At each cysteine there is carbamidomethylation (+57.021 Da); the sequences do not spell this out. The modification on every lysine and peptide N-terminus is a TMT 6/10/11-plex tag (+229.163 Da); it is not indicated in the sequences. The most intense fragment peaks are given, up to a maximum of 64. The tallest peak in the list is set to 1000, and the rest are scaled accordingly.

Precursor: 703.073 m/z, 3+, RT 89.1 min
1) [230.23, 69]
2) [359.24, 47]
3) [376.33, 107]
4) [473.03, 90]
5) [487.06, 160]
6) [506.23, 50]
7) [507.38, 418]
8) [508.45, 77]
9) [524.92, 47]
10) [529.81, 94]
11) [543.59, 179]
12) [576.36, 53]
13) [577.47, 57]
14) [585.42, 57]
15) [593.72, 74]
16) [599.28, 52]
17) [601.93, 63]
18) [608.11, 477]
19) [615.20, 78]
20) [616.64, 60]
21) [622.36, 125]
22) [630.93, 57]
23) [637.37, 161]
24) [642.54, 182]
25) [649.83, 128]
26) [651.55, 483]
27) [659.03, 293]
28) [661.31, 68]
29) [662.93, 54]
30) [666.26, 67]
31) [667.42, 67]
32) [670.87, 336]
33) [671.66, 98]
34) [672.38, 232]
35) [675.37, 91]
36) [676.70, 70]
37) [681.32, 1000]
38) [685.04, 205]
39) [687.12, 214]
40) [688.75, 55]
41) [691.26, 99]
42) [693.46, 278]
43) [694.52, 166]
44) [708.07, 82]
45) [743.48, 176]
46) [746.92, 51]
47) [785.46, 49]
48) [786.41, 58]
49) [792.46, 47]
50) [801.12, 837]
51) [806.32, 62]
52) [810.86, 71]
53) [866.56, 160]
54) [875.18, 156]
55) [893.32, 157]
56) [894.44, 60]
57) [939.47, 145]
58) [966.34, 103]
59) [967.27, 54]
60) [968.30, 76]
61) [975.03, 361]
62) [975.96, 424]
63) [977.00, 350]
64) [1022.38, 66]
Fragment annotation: 376.33 (y1+) | 487.06 (b2+ or b4++) | 507.38 (y2+) | 508.45 (y2+ iso1) | 543.59 (b5++) | 608.11 (b6++) | 615.20 (b3+) | 622.36 (y3+) | 642.54 (b7-H2O++) | 651.55 (b7++) | 675.37 (y4-H2O+) | 693.46 (y4+) | 694.52 (y4+ iso1) | 708.07 (b8++) | 743.48 (b9++) | 746.92 (y9++) | 801.12 (b10++) | 806.32 (y5+) | 810.86 (y10++) | 866.56 (b11++) | 875.18 (y11++) | 893.32 (y6+) | 894.44 (y6+ iso1) | 1022.38 (y7+)
Best candidate: EQQKLESIADMK (prob. 99%)
Chemical formula: C83[13C]12H162N19[15N]3O28S
Calculated monoisotopic mass: 2106.1963 Da
Matched intensity: 45%
Backbone bonds with an ion: 10 of 11
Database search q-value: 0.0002
From protein: Vacuolar protein sorting-associated protein 45 (VPS45, Q9NRW7)
Location: 301-312
Species: Homo sapiens

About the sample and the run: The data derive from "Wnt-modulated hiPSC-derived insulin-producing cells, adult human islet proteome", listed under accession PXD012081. Sample organism: Homo sapiens. Conditions of this sample: run type: fraction series; material: hiPSC-derived pancreatic endocrine cells and adult pancreatic islets (mixed in TMT pool); extract: basic pH reversed-phase peptide fraction. For digestion, trypsin was used. MS2 spectra: CID, acquired on Orbitrap Fusion. The fragment scans are low resolution (about ±0.5 m/z).